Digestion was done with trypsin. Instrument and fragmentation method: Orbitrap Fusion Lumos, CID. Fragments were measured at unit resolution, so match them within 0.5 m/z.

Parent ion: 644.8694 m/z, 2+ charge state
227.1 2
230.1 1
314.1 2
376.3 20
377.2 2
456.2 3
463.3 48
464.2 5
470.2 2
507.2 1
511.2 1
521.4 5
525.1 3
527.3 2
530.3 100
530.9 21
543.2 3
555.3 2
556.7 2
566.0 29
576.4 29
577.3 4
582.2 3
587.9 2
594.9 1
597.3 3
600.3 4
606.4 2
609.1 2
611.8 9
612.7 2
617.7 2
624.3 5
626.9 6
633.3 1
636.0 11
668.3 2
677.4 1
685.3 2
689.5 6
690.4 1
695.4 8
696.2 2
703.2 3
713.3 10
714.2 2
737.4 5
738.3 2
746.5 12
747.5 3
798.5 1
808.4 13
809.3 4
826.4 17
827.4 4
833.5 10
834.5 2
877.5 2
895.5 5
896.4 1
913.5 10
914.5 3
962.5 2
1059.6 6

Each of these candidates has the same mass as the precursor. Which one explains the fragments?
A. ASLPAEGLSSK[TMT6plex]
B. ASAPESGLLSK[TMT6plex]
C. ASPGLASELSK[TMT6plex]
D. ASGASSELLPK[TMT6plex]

(B)
In terms of matched b and y ions, the counts are 6 for A, 18 for B, 8 for C and 5 for D.

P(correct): 0.99
Peaks accounted for: 376.3 (y1); 463.3 (y2); 576.4 (y3); 689.5 (y4); 746.5 (y5); 833.5 (y6); 962.5 (y7); 1059.6 (y8); 530.3 (y8(2+)); 566.0 (y9(2+)); 456.2 (b5); 543.2 (b6); 600.3 (b7); 713.3 (b8); 826.4 (b9); 913.5 (b10); 525.1 (b6-H2O); 582.2 (b7-H2O); 695.4 (b8-H2O); 808.4 (b9-H2O); 895.5 (b10-H2O); 636.0 (precursor-H2O(2+)); 377.2 (y1 M+1); 464.2 (y2 M+1); 577.3 (y3 M+1); 690.4 (y4 M+1); 696.2 (b8-H2O M+1); 714.2 (b8 M+1); 747.5 (y5 M+1); 809.3 (b9-H2O M+1); 827.4 (b9 M+1); 834.5 (y6 M+1); 896.4 (b10-H2O M+1); 914.5 (b10 M+1)